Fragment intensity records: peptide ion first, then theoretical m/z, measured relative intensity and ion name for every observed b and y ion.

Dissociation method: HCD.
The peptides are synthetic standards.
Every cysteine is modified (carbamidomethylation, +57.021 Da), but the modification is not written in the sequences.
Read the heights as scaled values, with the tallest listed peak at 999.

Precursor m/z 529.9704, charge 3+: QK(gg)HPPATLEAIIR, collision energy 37
175.119	370	y1
288.203	170	y2
371.204	50	b2
387.206	20	b6(2+)
401.287	210	y3
472.324	729	y4
494.272	20	b8(2+)
508.263	180	b3
540.824	230	y10(2+)
601.367	999	y5
605.315	30	b4
714.451	380	y6
815.499	340	y7
874.453	30	b7
886.536	200	y8
983.588	280	y9
1080.641	150	y10

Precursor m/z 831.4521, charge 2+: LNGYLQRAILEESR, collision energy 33
175.119	320	y1
228.134	90	b2
262.151	999	y2
285.156	150	b3
391.194	240	y3
448.219	50	b4
520.236	100	y4
551.304	30	y9(2+)
561.303	20	b5
633.320	130	y5
689.362	40	b6
717.889	70	y12(2+)
746.404	100	y6
774.910	40	y13(2+)
817.441	280	y7
845.463	90	b7
916.500	60	b8
1029.584	130	b9
1101.601	30	y9
1142.668	90	b10
1271.711	260	b11
1400.753	490	b12
1487.785	90	b13

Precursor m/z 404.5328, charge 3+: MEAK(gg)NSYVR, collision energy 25
175.119	300	y1
219.129	40	y3(2+)
261.090	490	b2
262.645	80	y4(2+)
274.187	729	y2
287.636	90	b4(2+)
319.666	20	y5(2+)
332.127	110	b3
344.658	30	b5(2+)
388.174	40	b6(2+)
437.251	969	y3
440.735	230	y6(2+)
476.254	529	y7(2+)
524.283	999	y4
540.775	170	y8(2+)
574.265	120	b4
638.326	919	y5
688.308	20	b5
775.340	20	b6
880.464	50	y6